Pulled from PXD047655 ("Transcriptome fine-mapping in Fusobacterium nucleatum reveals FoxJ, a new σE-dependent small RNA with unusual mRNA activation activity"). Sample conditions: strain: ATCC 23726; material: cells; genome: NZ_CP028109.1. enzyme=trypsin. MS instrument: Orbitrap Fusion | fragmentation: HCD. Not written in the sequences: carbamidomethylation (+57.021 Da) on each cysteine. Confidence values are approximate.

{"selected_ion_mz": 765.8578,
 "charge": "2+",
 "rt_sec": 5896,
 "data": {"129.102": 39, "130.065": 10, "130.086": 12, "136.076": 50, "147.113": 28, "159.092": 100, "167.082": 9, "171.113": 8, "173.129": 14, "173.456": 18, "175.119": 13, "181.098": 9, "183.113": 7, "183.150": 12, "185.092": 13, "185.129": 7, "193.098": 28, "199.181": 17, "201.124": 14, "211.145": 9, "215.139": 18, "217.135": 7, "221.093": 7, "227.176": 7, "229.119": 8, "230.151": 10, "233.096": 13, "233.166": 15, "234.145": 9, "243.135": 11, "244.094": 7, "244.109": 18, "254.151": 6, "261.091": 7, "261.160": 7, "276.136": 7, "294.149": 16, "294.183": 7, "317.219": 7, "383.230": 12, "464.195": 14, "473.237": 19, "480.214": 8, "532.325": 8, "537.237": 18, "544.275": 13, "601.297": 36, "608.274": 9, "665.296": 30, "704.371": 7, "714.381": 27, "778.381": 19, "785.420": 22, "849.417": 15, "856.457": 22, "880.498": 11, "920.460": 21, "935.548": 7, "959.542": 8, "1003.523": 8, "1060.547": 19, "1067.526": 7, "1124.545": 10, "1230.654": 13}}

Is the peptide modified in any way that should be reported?
Yes, it has oxidation on M14.

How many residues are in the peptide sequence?
15 amino acid residues.

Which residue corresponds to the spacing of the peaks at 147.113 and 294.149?
Measured gap 147.036 versus residue mass 147.035: a match to methionine (M) with oxidation.

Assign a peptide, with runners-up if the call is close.
GYWGFAALGAGGEM[+15.9949]K (confidence 99%)

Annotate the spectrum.
147.113: y1, 294.149: y2, 480.214: y4, 537.237: y5, 608.274: y6, 665.296: y7, 778.381: y8, 849.417: y9, 920.460: y10, 1067.526: y11, 1124.545: y12, 221.093: b2, 464.195: b4, 129.102: y1-H2O, 130.086: y1-NH3, 230.151: y2-CH4SO, 473.237: y5-CH4SO, 544.275: y6-CH4SO, 601.297: y7-CH4SO, 714.381: y8-CH4SO, 785.420: y9-CH4SO, 856.457: y10-CH4SO, 1003.523: y11-CH4SO, 1060.547: y12-CH4SO, 193.098: a2, 244.094: int(GGE), 276.136: int(GFA), 136.076: immonium Y, 159.092: immonium W

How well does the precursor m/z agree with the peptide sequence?
The calculated value is m/z 765.8559, and the resulting error is +2.4 ppm.

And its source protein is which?
DUF4198 domain-containing protein (HMPREF0397_1623, D5REI8), residues 239 to 253.

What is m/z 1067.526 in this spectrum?
Peak m/z 1067.526 -> y11: the last 11 residues (FAALGAGGEMK), charge 1+.